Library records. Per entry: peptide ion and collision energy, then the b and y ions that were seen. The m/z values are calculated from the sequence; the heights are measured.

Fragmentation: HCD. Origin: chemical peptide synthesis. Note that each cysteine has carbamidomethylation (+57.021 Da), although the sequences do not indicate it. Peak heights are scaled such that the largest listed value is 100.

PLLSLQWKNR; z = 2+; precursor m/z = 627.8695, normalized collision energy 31
175.119;12 <y1>, 211.144;87 <b2>, 289.162;12 <y2>, 324.228;22 <b3>,
411.260;11 <b4>, 417.257;10 <y3>, 422.743;3 <y6 2+>, 466.259;13 <y7 2+>,
522.801;46 <y8 2+>, 524.344;3 <b5>, 579.343;31 <y9 2+>, 603.336;31 <y4>,
652.403;6 <b6>, 731.395;45 <y5>, 838.482;1 <b7>, 844.479;33 <y6>,
931.511;100 <y7>, 966.577;2 <b8>, 1044.595;99 <y8>, 1157.679;18 <y9>

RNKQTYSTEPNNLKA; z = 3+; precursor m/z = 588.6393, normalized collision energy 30
218.150;38 <y2>, 314.680;16 <b5 2+>, 328.690;27 <y6 2+>, 396.212;19 <b6 2+>,
399.246;8 <b3>, 439.728;8 <b7 2+>, 445.277;6 <y4>, 490.251;6 <b8 2+>,
527.305;16 <b4>, 554.773;35 <b9 2+>, 628.353;8 <b5>, 656.373;100 <y6>,
660.321;25 <b11 2+>, 717.342;65 <b12 2+>, 773.884;44 <b13 2+>, 785.415;11 <y7>,
791.416;8 <b6>, 878.448;8 <b7>, 886.463;25 <y8>, 973.495;49 <y9>,
979.496;6 <b8>, 1108.538;19 <b9>, 1136.558;8 <y10>

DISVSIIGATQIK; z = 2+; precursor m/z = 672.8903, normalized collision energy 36
147.113;15 <y1>, 229.118;81 <b2>, 260.197;17 <y2>, 316.150;58 <b3>,
388.255;17 <y3>, 489.303;35 <y4>, 502.251;6 <b5>, 560.340;12 <y5>,
617.362;67 <y6>, 730.446;65 <y7>, 843.530;23 <y8>, 930.562;100 <y9>,
1029.630;8 <y10>, 1116.662;12 <y11>

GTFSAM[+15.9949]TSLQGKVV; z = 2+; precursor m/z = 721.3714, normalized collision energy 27
118.086;5 <y1>, 159.076;17 <b2>, 217.155;45 <y2>, 306.145;13 <b3>,
345.250;19 <y3>, 393.177;28 <b4>, 402.271;100 <y4>, 464.214;13 <b5>,
525.287;5 <y10 2+>, 530.330;42 <y5>, 611.249;18 <b6>, 613.298;18 <b12 2+>,
642.337;29 <y12 2+>, 643.414;22 <y6>, 662.832;34 <b13 2+>, 730.446;29 <y7>,
799.329;9 <b8>, 831.493;57 <y8>, 912.413;16 <b9>, 978.529;75 <y9>,
1040.472;31 <b10>, 1049.566;50 <y10>, 1097.493;12 <b11>, 1136.598;71 <y11>,
1225.588;17 <b12>, 1283.666;9 <y12>

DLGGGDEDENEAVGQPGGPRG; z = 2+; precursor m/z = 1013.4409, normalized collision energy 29
229.118;2 <b2>, 286.140;1 <b3>, 329.193;4 <y3>, 343.161;2 <b4>,
386.215;4 <y4>, 400.183;2 <b5>, 443.236;4 <y5>, 515.210;2 <b6>,
540.289;100 <y6>, 644.252;3 <b7>, 668.347;7 <y7>, 725.369;62 <y8>,
759.279;3 <b8>, 824.437;20 <y9>, 888.322;2 <b9>, 895.474;19 <y10>,
1024.517;8 <y11>, 1131.407;3 <b11>, 1138.560;9 <y12>, 1202.444;2 <b12>,
1267.603;4 <y13>, 1301.513;1 <b13>, 1382.630;3 <y14>

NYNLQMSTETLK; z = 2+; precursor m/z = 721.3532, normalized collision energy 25
147.113;8 <y1>, 260.197;6 <y2>, 278.114;93 <b2>, 361.245;10 <y3>,
392.156;45 <b3>, 469.237;1 <y8 2+>, 490.287;6 <y4>, 505.241;32 <b4>,
525.779;3 <y9 2+>, 582.800;7 <y10 2+>, 591.335;11 <y5>, 633.299;8 <b5>,
664.332;11 <y11 2+>, 678.367;44 <y6>, 764.340;6 <b6>, 809.407;80 <y7>,
937.466;92 <y8>, 1050.550;60 <y9>, 1164.593;100 <y10>, 1182.510;1 <b10>

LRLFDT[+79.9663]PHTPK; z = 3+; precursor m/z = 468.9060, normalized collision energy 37
147.113;67 <y1>, 241.640;12 <y4 2+>, 244.166;60 <y2>, 270.192;36 <b2>,
290.166;36 <y5 2+>, 345.213;34 <y3>, 383.277;23 <b3>, 482.272;34 <y4>,
530.345;35 <b4>, 579.325;20 <y5>, 645.372;100 <b5>

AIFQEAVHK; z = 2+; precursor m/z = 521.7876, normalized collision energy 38
147.113;18 <y1>, 185.128;39 <b2>, 284.172;100 <y2>, 332.197;3 <b3>,
356.193;2 <y6 2+>, 383.240;18 <y3>, 429.727;8 <y7 2+>, 454.277;22 <y4>,
486.269;1 <y8 2+>, 583.320;37 <y5>, 589.298;1 <b5>, 711.378;17 <y6>,
858.447;37 <y7>

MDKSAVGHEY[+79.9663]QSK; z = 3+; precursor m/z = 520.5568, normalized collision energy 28
147.113;11 <y1>, 234.145;6 <y2>, 247.075;10 <b2>, 413.697;11 <b8 2+>,
436.171;16 <y6 2+>, 464.682;17 <y7 2+>, 478.219;6 <b9 2+>, 514.216;15 <y8 2+>,
549.734;20 <y9 2+>, 593.250;85 <y10 2+>, 605.233;6 <y4>, 657.298;58 <y11 2+>,
663.763;5 <b11 2+>, 714.811;100 <y12 2+>, 734.276;29 <y5>, 928.356;20 <y7>,
1027.424;9 <y8>

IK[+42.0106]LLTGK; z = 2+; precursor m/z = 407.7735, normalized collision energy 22
147.113;4 <y1>, 204.134;8 <y2>, 284.197;50 <b2>, 305.182;15 <y3>,
351.231;8 <y6 2+>, 397.281;15 <b3>, 418.266;16 <y4>, 510.365;4 <b4>,
531.350;100 <y5>, 611.413;2 <b5>, 668.434;2 <b6>, 701.456;53 <y6>

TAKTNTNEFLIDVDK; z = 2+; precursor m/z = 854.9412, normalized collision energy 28
147.113;17 <y1>, 173.092;5 <b2>, 262.140;34 <y2>, 301.187;17 <b3>,
361.208;30 <y3>, 402.235;27 <b4>, 476.235;55 <y4>, 504.243;3 <b9 2+>,
516.278;8 <b5>, 546.782;2 <y9 2+>, 589.319;23 <y5>, 617.325;9 <b6>,
674.841;5 <b12 2+>, 702.403;12 <y6>, 731.368;5 <b7>, 768.899;100 <y13 2+>,
804.417;14 <y14 2+>, 849.472;16 <y7>, 860.411;7 <b8>, 978.514;8 <y8>,
1007.479;9 <b9>, 1092.557;19 <y9>, 1120.563;11 <b10>, 1193.605;16 <y10>,
1233.647;12 <b11>, 1307.648;30 <y11>, 1348.674;14 <b12>, 1408.695;42 <y12>,
1447.743;4 <b13>, 1562.770;6 <b14>